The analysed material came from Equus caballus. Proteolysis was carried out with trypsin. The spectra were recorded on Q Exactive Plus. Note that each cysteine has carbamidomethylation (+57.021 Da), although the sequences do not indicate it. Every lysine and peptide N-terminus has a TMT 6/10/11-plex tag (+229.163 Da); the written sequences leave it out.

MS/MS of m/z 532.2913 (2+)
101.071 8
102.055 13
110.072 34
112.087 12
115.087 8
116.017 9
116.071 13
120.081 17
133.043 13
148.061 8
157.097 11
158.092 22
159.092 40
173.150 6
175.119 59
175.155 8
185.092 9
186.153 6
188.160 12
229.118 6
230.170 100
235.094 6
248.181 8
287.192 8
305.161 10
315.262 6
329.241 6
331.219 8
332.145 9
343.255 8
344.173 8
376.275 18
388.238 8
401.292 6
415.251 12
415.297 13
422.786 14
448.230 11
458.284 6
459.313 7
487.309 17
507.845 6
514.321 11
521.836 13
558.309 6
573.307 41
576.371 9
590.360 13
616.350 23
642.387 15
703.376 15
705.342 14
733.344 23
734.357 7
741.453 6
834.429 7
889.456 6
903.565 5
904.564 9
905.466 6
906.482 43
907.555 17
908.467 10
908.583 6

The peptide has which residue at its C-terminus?
R = arginine.

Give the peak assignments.
  102.055 E immonium
  112.087 R-NH3 immonium
  158.092 y1-NH3
  159.092 W immonium
  175.119 y1
  230.170 cleaved tag
  331.219 b1
  344.173 y2-NH3
  388.238 b2
  448.230 y3
  459.313 a3
  487.309 b3
  616.350 b4
  703.376 b5
  889.456 b6

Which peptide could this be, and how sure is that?
- TGVESWR: 0.98

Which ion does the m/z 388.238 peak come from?
The m/z 388.238 peak is b2, meaning the first 2 residues (TG), charge 1+.

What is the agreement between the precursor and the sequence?
We calculate m/z 532.2903, so the error is +1.8 ppm.

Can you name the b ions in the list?
b1, b2, b3, b4, b5 and b6.

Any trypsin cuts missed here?
Zero missed sites.